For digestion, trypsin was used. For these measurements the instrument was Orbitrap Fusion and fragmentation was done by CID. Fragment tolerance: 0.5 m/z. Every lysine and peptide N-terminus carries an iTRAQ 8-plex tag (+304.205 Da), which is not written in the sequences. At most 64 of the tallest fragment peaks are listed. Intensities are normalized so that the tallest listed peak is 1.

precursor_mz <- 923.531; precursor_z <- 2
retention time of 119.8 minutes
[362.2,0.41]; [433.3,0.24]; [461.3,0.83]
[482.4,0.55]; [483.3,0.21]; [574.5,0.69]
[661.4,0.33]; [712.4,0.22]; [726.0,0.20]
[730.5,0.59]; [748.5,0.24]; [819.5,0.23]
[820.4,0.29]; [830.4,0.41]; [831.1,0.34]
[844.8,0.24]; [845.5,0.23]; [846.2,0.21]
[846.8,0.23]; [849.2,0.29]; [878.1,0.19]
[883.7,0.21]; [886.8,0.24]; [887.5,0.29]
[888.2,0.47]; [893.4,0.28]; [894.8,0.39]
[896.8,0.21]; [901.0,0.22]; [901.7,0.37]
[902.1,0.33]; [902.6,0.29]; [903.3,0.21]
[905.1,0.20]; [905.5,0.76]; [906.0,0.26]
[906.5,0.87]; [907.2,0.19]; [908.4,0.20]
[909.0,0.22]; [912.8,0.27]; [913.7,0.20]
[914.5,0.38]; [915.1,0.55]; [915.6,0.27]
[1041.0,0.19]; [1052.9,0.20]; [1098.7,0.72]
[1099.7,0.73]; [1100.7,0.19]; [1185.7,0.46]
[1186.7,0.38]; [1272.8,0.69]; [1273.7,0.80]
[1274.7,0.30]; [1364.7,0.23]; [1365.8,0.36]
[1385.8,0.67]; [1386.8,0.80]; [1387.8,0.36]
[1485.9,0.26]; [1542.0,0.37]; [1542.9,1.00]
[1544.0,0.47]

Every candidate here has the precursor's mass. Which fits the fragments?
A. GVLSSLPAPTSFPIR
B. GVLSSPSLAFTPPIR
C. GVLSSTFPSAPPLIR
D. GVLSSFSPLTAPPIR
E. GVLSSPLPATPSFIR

Answer: B
How many b and y ions does each candidate match? 10 for A, 14 for B, 10 for C, 11 for D and 11 for E.

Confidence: very strong
Peak identities: 362.2 b1+ | 433.3 a2+ | 461.3 b2+ | 482.4 y4+ | 483.3 y4+ M+1 | 574.5 b3+ | 661.4 b4+ | 712.4 y6-H2O+ | 730.5 y6+ | 748.5 b5+ | 845.5 b6+ | 1098.7 y10+ | 1185.7 y11+ | 1186.7 y11+ M+1 | 1272.8 y12+ | 1364.7 b11+ | 1385.8 y13+